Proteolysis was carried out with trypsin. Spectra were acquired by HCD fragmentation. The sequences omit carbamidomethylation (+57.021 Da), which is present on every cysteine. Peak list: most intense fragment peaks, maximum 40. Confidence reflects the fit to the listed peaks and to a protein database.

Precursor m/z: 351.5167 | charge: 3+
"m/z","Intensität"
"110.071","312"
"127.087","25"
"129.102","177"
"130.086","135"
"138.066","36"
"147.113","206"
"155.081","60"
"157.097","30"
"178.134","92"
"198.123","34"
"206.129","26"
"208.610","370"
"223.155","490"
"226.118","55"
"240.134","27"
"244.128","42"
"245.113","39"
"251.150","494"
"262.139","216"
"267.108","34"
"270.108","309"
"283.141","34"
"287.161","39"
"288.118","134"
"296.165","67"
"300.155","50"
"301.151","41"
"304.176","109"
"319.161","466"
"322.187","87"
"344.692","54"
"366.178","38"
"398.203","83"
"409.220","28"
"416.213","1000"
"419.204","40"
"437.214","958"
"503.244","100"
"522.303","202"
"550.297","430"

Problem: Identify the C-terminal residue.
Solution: K, that is, lysine.

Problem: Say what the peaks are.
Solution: 110.071: imm. H, 127.087: internal-PG-CO, 129.102: y1-H2O, 130.086: y1-NH3, 147.113: y1, 155.081: internal-PG, 208.610: y4++, 223.155: a2, 244.128: y2-H2O, 245.113: y2-NH3, 251.150: b2, 262.139: y2, 270.108: internal-PGD, 300.155: y6-NH3++, 301.151: y3-H2O, 304.176: b3-H2O, 319.161: y3, 322.187: b3, 366.178: y7++, 398.203: y4-H2O, 409.220: a4, 416.213: y4, 419.204: b4-H2O, 437.214: b4, 503.244: y5, 522.303: a5, 550.297: b5

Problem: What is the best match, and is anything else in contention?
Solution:
* HIADLSPGDK	very strong

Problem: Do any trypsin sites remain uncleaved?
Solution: Count: 0.

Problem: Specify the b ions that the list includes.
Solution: b2, b3, b4 and b5.

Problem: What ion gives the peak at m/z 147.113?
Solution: You are looking at y1 at m/z 147.113, which corresponds to the last residue (K), charge 1+.

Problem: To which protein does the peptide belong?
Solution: NCK-interacting protein with SH3 domain (NCKIPSD, Q9NZQ3), residues 646 to 655.